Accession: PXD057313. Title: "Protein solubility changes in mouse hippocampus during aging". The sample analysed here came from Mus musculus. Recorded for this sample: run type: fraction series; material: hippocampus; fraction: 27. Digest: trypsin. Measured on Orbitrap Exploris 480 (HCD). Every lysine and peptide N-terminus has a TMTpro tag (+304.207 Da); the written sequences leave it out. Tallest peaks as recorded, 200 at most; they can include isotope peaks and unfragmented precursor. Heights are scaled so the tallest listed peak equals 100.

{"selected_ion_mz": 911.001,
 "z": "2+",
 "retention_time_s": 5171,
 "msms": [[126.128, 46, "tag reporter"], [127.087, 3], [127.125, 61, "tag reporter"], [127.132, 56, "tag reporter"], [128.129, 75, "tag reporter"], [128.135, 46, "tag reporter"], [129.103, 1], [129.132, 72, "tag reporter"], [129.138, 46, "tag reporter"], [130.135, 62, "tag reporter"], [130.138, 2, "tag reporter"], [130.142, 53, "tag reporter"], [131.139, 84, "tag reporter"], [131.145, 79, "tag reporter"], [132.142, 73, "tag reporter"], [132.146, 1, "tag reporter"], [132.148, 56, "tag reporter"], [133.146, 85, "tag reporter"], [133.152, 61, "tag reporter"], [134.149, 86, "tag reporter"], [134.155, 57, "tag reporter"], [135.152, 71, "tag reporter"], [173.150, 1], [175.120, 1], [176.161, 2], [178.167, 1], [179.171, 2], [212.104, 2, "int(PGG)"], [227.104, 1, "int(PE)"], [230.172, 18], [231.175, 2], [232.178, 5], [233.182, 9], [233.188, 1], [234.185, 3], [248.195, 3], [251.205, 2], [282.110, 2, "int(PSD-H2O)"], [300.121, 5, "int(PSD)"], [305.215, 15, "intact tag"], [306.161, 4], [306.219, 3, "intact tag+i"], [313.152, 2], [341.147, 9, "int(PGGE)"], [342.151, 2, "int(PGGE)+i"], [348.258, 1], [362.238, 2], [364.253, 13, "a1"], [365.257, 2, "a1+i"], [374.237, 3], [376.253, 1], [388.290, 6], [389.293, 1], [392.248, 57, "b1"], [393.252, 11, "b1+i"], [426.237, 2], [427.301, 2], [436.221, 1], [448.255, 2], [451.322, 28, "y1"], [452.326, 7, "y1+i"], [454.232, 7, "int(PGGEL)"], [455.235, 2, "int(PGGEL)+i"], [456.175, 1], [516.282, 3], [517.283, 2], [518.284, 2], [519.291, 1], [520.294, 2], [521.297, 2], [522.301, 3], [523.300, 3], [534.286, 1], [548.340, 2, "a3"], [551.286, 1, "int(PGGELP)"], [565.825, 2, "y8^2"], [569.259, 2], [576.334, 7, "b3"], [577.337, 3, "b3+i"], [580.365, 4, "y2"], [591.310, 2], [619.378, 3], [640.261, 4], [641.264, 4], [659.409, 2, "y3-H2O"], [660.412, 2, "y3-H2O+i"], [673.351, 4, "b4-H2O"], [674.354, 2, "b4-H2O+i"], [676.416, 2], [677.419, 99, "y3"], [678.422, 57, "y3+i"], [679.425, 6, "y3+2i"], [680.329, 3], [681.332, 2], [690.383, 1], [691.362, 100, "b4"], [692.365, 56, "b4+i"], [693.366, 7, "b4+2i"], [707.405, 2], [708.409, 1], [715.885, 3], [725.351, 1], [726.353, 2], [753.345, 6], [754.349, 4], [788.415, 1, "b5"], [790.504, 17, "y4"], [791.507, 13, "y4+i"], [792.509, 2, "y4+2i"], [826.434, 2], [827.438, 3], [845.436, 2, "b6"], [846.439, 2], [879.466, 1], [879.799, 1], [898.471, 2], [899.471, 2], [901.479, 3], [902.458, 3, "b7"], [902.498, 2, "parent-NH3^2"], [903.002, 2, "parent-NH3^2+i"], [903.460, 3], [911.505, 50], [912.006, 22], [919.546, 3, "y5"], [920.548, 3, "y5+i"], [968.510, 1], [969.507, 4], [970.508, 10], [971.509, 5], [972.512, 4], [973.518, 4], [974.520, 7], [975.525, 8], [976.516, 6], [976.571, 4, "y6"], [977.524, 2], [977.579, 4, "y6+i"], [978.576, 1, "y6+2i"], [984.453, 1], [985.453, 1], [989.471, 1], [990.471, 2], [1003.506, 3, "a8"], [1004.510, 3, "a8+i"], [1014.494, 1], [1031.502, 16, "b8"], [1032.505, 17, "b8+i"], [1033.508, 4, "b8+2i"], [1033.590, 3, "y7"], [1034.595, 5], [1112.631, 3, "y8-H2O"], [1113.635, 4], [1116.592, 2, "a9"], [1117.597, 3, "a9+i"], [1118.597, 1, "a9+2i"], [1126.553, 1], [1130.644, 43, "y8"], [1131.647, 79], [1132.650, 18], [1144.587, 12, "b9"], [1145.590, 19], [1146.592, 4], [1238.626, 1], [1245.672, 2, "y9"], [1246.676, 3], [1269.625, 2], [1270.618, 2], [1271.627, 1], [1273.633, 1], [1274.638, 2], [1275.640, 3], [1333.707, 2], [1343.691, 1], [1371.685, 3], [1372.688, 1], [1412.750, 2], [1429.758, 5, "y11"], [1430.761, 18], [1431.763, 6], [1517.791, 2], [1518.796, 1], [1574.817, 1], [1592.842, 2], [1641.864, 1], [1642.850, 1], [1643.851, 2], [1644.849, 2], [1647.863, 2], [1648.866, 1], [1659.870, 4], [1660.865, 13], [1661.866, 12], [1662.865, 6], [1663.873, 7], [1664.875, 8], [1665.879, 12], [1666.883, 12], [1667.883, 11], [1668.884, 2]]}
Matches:
* SPSDPGGELPEK (0.99)
Calculated mass: 1819.9813 Da | Matched intensity: 76% | Bond coverage: 10 of 11 | Order taken from the database: P2-S3